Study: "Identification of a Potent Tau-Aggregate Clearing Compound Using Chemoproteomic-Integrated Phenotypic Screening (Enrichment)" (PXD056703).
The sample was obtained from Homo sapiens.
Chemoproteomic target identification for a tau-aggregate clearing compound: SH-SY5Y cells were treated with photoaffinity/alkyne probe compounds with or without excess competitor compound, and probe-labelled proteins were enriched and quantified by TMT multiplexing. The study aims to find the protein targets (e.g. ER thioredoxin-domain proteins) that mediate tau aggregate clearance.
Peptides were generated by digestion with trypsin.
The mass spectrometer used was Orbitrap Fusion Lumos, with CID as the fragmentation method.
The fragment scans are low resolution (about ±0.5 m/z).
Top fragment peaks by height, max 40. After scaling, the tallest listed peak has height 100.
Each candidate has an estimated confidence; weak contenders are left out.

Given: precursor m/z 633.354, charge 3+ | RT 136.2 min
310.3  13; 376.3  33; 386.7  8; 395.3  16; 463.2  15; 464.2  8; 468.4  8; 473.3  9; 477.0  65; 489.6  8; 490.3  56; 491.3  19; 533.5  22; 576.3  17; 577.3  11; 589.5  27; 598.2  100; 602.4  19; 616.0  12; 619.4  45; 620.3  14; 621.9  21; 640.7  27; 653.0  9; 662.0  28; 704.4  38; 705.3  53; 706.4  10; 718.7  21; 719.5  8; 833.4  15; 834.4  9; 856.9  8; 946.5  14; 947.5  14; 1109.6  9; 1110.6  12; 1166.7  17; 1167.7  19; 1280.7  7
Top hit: VSYLLQEIYGIENK[TMT6plex] - firm
PTMs: a TMT 6/10/11-plex tag on K14
Formula: C85[13C]4H141N18[15N]O26
Intensity explained: 80%
Measured neutral mass: 1897.040 Da
Annotated peaks: {"376.3": "y1", "490.3": "y2", "619.4": "y3", "310.3": "y3²⁺", "395.3": "y5²⁺", "477.0": "y6²⁺", "533.5": "y7²⁺", "598.2": "y8²⁺", "662.0": "y9²⁺", "718.7": "y10²⁺", "856.9": "y12²⁺", "463.2": "b4", "576.3": "b5", "704.4": "b6", "833.4": "b7", "946.5": "b8", "1109.6": "b9", "1166.7": "b10", "640.7": "b11²⁺", "705.3": "b12²⁺", "473.3": "y2-NH3", "602.4": "y3-NH3", "653.0": "y9-H2O²⁺", "491.3": "y2 iso1", "620.3": "y3 iso1", "834.4": "b7 iso1"}